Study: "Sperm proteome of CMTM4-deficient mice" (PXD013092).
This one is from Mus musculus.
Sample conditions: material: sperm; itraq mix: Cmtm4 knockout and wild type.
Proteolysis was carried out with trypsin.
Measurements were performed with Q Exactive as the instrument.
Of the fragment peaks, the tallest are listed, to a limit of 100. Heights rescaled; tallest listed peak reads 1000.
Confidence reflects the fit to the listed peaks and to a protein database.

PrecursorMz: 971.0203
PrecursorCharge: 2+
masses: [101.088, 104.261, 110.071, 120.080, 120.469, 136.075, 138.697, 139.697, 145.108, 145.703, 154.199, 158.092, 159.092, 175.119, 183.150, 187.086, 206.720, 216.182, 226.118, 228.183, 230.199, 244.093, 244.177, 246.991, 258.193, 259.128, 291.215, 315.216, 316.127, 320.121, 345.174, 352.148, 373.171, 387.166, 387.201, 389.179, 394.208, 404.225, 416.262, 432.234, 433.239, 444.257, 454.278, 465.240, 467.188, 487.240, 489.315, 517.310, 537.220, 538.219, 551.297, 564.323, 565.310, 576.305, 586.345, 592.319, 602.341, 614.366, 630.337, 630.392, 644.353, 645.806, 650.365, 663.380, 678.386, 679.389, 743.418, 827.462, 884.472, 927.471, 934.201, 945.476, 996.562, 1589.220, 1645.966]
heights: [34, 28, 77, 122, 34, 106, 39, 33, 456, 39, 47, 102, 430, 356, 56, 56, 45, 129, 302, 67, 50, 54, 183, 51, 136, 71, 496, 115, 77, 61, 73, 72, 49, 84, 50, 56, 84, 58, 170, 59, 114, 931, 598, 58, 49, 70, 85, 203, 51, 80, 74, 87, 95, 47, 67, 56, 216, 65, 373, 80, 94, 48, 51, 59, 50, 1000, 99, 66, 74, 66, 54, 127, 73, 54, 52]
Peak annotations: 120.080 [immonium F], 136.075 [immonium Y], 145.108 [intact tag], 159.092 [immonium W], 216.182 [a1], 226.118 [int(PQ)], 244.177 [b1], 291.215 [y1], 315.216 [b2], 316.127 [int(EW)], 373.171 [int(SDLG)], 387.166 [int(AEW)], 387.201 [int(WIS)], 389.179 [int(PQY)], 416.262 [a3], 444.257 [b3], 454.278 [y2], 564.323 [y3-H2O], 565.310 [y3-NH3], 602.341 [a4], 630.337 [b4], 679.389 [y4], 743.418 [b5], 927.471 [b7-H2O], 945.476 [b7], 996.562 [y7]
Assignment: (itraq4)-VAEWISDLGFPQYK(itraq4), 99%
Calculated monoisotopic mass: 1940.0287 Da; Precursor mass error: -1.4 ppm; Explained intensity: 65%; Cleavages seen: 9 of 13; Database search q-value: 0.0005; Protein's organism: Mus musculus; Precursor neutral mass: 1940.026 Da; Order taken from the database: S6-D7, L8-F10, P11-Q12